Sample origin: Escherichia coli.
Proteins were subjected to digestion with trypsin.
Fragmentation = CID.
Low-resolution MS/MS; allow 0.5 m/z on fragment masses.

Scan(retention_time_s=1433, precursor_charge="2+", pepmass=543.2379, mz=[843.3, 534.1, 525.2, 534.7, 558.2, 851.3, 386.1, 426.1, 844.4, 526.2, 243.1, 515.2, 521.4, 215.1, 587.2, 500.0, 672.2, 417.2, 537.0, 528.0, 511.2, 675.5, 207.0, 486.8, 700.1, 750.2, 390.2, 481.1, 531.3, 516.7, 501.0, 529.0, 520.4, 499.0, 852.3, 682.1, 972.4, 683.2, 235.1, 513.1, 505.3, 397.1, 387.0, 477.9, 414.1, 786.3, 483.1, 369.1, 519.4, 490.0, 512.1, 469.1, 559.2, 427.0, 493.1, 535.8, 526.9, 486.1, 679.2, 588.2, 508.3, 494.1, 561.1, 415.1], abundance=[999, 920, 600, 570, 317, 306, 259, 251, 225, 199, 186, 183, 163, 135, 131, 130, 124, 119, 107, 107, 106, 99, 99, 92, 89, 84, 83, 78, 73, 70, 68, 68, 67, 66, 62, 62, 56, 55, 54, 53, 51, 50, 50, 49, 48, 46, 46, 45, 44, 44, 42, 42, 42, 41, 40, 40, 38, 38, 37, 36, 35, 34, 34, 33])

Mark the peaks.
{"a2+": 207.0, "b2+": 235.1, "y3-NH3+": 369.1, "y3+": 386.1, "y3+ M+1": 387.0, "y7-H2O++": 417.2, "y7++": 426.1, "b4-H2O+": 481.1, "y4-NH3+": 483.1, "y4+ or y8++": 500.0, "parent-H2O++": 534.1, "y5+": 587.2, "y5+ M+1": 588.2, "a6+": 672.2, "b6-H2O+": 682.1, "b6+": 700.1, "y6+": 750.2, "y7+": 851.3, "y7+ M+1": 852.3}

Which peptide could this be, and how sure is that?
SFTM(+31.99)SNPNR
Assignment confidence: probable
Other contenders: -

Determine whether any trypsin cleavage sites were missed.
None.

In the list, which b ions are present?
b2 and b6.

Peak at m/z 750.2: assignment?
The peak at m/z 750.2 is the ion y6+, which here means the last 6 residues (MSNPNR), charge 1+.

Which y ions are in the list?
y3, y5, y6 and y7.